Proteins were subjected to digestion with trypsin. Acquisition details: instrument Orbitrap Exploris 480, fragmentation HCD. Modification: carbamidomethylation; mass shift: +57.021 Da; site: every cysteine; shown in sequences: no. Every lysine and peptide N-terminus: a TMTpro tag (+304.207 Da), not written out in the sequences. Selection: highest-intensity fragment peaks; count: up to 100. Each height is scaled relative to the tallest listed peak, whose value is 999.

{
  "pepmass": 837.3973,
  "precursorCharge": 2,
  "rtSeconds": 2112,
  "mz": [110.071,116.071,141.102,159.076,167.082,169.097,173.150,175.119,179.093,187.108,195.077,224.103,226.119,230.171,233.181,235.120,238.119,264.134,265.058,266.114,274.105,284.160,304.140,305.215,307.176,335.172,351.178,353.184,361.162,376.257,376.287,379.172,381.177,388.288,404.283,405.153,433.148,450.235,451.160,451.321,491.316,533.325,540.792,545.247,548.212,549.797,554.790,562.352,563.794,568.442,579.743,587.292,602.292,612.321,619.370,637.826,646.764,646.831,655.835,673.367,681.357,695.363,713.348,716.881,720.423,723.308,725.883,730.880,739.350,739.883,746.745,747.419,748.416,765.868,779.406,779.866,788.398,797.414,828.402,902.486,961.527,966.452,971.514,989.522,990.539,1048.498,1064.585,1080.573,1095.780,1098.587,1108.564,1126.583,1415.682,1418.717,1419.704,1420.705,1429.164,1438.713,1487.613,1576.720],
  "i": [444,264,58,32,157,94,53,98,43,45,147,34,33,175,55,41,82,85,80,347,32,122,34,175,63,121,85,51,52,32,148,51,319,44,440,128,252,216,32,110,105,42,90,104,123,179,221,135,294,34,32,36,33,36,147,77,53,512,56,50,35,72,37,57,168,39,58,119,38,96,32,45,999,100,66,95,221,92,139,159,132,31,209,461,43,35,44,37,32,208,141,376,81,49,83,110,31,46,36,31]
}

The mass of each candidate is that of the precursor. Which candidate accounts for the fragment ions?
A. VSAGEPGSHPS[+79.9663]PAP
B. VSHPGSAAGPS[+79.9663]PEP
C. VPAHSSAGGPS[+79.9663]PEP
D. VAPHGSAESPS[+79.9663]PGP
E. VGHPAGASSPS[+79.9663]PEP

Candidate A. Per candidate, the matched b and y ions number 16 for A, 4 for B, 3 for C, 3 for D and 3 for E.

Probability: 99%
Ions assigned: 110.071 immonium H, 116.071 y1, 159.076 SA internal, 169.097 y2-18, 187.108 y2, 235.120 HP internal, 265.058 PS[+79.9663] internal, 284.160 y3, 305.215 tag ion, 353.184 y4-98, 376.287 a1, 379.172 PGSH internal, 404.283 b1, 433.148 y4-18, 450.235 y5-98, 451.160 y4, 491.316 b2, 548.212 y5, 554.790 b9-18^2, 562.352 b3, 563.794 b9^2, 587.292 y6-98, 612.321 b10^2, 619.370 b4, 646.831 b11-98^2, 695.363 b12-98^2, 720.423 a5, 730.880 b13-98^2, 748.416 b5, 779.866 b13^2, 902.486 b7, 961.527 a8, 971.514 b8-18, 989.522 b8, 1098.587 a9, 1108.564 b9-18, 1126.583 b9